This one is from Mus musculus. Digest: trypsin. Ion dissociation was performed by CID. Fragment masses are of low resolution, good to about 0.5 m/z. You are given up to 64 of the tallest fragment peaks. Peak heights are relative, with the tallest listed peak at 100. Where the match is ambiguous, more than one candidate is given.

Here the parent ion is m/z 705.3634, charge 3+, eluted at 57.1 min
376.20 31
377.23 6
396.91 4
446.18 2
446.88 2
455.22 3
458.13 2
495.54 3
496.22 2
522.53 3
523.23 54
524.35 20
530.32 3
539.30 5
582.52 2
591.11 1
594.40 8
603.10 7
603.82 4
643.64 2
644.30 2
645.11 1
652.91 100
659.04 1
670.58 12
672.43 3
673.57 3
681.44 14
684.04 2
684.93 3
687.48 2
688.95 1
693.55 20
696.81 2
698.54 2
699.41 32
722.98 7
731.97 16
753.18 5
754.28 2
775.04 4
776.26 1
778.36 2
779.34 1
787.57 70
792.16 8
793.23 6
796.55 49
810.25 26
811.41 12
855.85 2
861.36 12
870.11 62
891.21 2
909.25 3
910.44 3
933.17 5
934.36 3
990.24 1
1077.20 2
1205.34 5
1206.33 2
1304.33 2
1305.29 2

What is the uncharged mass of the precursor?
First m/z − 1.00728, then × 3: 2113.068 Da.

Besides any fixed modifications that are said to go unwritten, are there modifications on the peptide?
Yes, modified as follows: a TMT 6/10/11-plex tag on the N-terminus and a TMT 6/10/11-plex tag on K16.

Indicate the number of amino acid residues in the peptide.
16 amino acid residues.

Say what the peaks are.
376.20 y1 | 523.23 y2 | 753.18 y4 | 810.25 y5 | 909.25 y6 | 455.22 y6++ | 670.58 y11++ | 933.17 b7 | 990.24 b8 | 495.54 b8++ | 1077.20 b9 | 539.30 b9++ | 1205.34 b10 | 603.10 b10++ | 652.91 b11++ | 681.44 b12++ | 731.97 b13++ | 796.55 b14++ | 870.11 b15++ | 643.64 b11-H2O++ | 787.57 b14-H2O++ | 861.36 b15-NH3++ or b15-H2O++ | 699.41 prec-H2O+++ | 524.35 y2 isotope | 754.28 y4 isotope | 811.41 y5 isotope | 934.36 b7 isotope | 1206.33 b10 isotope

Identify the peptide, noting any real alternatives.
(+229.16)-SQSNESAGSQVGTEFK(+229.16) (99%)

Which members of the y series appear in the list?
y1, y2, y4, y5, y6 and y11.

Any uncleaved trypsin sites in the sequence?
Missed cleavages: none.